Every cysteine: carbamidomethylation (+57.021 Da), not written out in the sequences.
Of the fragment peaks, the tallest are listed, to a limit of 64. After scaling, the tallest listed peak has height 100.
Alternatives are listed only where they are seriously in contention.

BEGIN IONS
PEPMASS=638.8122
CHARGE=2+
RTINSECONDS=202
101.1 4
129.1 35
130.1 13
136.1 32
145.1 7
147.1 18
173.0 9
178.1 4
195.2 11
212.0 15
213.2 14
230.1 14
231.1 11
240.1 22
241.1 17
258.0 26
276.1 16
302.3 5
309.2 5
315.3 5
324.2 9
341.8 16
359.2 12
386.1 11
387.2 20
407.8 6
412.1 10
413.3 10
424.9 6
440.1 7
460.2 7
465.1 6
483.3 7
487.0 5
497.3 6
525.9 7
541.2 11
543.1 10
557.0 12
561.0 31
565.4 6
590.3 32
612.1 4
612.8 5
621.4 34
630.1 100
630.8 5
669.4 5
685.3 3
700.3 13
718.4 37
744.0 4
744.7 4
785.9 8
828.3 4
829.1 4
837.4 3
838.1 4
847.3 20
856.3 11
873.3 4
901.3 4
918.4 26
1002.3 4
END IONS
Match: QETAEKWQEK
Assignment confidence: 99%
Next best: none
Theoretical neutral mass: 1275.6095 Da
Intensity explained: 54%
Neutral mass: 1275.610 Da
Stretches of unproven order: Q1-E2
Peak annotations:
| m/z | ion |
|---|---|
| 101.1 | a1 |
| 129.1 | y1-H2O |
| 147.1 | y1 |
| 230.1 | a2 |
| 240.1 | b2-H2O |
| 258.0 | b2 |
| 276.1 | y2 |
| 359.2 | b3 |
| 386.1 | y3-H2O |
| 387.2 | y3-NH3 |
| 412.1 | b4-H2O |
| 413.3 | b4-NH3 |
| 541.2 | b5-H2O |
| 590.3 | y4 |
| 630.1 | parent-H2O 2+ |
| 669.4 | b6-H2O |
| 700.3 | y5-H2O |
| 718.4 | y5 |
| 847.3 | y6 |
| 856.3 | b7-NH3 |
| 873.3 | b7 |
| 918.4 | y7 |

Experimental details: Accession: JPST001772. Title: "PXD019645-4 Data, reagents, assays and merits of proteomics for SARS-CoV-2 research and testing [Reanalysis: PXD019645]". The peptides result from digestion with trypsin. Measurements were performed with Orbitrap Fusion Lumos as the instrument. The fragment scans are low resolution (about ±0.5 m/z).